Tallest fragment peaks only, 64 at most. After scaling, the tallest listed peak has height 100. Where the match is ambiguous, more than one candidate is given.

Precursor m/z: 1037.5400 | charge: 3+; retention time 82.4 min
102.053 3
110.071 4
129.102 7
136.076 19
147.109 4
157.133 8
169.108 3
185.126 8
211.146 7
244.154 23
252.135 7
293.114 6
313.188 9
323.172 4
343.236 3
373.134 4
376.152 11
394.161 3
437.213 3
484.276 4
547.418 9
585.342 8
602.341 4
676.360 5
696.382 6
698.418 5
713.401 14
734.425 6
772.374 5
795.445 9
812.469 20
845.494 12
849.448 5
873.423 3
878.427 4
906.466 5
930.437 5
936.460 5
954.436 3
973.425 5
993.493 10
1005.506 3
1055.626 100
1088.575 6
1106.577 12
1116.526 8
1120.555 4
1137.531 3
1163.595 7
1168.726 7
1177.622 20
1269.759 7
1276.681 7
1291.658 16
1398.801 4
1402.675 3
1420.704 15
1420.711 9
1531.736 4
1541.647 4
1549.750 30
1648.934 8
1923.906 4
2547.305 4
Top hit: AILDAIHDGSLANEEYETLPIFNLQVPK - firm, 99%
Calculated mass: 3109.5972 Da
Explained intensity: 66%
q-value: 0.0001
Interpreted peaks:
mz,ion
343.236,y3+ +VPK
698.418,y6+ +NLQ
845.494,y7+ +F
1055.626,y9+ +PI
1168.726,y10+ +L
1269.759,y11+ +T
1398.801,y12+ +E
185.126,b2+ +AI
484.276,b5+ +LDA
734.425,b7+ +IH
849.448,b8+ +D
906.466,b9+ +G
993.493,b10+ +S
1106.577,b11+ +L
1177.622,b12+ +A
1291.658,b13+ +N
1420.704,b14+ +E
1549.750,b15+ +E
129.102,y1-H2O+
1088.575,b11-H2O+
1402.675,b14-H2O+
1531.736,b15-H2O+
157.133,a2+
211.146,internal LP
293.114,internal EY
373.134,internal NEE
376.152,internal YET-H2O
394.161,internal YET
437.213,internal DAIH
585.342,internal PIFNL
713.401,internal PIFNLQ
110.071,imm(H)
136.076,imm(Y)

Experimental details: Cleaved with trypsin.